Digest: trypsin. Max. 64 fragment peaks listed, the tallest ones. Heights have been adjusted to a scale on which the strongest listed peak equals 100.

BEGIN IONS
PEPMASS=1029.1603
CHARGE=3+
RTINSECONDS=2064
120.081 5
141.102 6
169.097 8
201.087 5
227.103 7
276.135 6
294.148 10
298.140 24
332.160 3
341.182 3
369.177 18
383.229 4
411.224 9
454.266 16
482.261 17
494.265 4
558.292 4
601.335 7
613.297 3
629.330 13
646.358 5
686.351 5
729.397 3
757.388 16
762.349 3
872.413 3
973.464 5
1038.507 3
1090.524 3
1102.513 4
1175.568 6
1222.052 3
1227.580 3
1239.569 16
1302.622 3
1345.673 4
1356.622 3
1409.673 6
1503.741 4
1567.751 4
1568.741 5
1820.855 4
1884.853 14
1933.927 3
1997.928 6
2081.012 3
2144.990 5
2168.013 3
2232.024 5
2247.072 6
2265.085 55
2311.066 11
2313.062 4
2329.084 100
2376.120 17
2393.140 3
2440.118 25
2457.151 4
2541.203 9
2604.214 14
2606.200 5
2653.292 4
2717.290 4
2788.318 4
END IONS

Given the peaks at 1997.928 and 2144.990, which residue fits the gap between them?
The spacing of 147.062 matches phenylalanine (F), whose residue mass is 147.068.

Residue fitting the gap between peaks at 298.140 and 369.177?
A residue mass of 71.037, that of alanine (A), matches the observed gap of 71.037.

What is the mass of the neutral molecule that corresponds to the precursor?
3084.459 Da, where the mass equals 3 times (m/z − 1.00728).

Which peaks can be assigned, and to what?
120.081	imm F
141.102	a2
169.097	b2
201.087	internal-EA
227.103	internal-PE
276.135	internal-FQ
294.148	y2
298.140	b3
332.160	internal-PSF
341.182	a4
369.177	b4
411.224	internal-PEAL
454.266	a5
482.261	b5
494.265	y4
558.292	internal-PEALF
601.335	a6
629.330	b6
686.351	internal-PEALFQ
729.397	a7
757.388	b7
872.413	y7
973.464	y8
1038.507	y9-CH4SO
1102.513	y9
1175.568	y10-CH4SO
1239.569	y10
1345.673	y12-CH4SO
1409.673	y12
1503.741	y14-CH4SO
1567.751	y14
1568.741	y14 isotope
1820.855	y17-CH4SO
1884.853	y17
1933.927	y18-CH4SO
1997.928	y18
2081.012	y19-CH4SO
2144.990	y19
2232.024	y20
2265.085	y21-CH4SO
2311.066	y21-H2O
2329.084	y21
2393.140	y22-CH4SO
2440.118	y22-NH3
2457.151	y22
2604.214	y23
2653.292	y24-CH4SO
2717.290	y24
2788.318	y25

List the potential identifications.
APEALFQPSFLGMESAGIHETTYNSIM[+15.9949]K
Reliability: confident, 99%
Runners-up: none in contention

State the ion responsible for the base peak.
The ion y21 gives the peak at m/z 2329.084; it corresponds to the last 21 residues (PSFLGMESAGIHETTYNSIMK), charge 1+.

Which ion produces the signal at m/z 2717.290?
m/z 2717.290 = y24; the last 24 residues (LFQPSFLGMESAGIHETTYNSIMK), charge 1+.